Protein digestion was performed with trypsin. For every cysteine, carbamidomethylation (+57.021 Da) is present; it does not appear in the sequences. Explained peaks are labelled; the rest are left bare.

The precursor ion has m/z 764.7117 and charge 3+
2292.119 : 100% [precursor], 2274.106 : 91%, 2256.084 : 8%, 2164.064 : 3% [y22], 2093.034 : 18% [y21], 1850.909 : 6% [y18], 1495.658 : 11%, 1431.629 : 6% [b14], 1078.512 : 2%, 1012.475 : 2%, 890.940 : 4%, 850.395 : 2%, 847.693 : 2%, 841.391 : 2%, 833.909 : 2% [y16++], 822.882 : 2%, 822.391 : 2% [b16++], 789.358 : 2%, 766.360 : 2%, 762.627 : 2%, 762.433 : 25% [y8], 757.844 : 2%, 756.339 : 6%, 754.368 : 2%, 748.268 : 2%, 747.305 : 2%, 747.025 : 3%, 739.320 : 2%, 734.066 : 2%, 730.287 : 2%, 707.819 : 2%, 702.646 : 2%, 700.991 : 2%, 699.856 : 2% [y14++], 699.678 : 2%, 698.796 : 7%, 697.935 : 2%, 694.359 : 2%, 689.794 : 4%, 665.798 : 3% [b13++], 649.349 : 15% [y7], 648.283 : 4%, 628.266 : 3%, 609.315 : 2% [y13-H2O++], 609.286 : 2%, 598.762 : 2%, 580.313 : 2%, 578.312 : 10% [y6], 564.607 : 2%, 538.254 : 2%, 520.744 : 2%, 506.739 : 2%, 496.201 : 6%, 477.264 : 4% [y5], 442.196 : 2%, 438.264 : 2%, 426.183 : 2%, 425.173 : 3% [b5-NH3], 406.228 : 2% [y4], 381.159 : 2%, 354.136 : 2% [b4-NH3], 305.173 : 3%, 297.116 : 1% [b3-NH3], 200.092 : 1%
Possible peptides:
1) QANGAALMHYGDTTVLATATASK [high]
PTMs: none
Precursor error: -3.6 ppm
Share of listed intensity explained: 49%
Bond coverage: 12 of 22
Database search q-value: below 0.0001
Precursor neutral mass: 2291.113 Da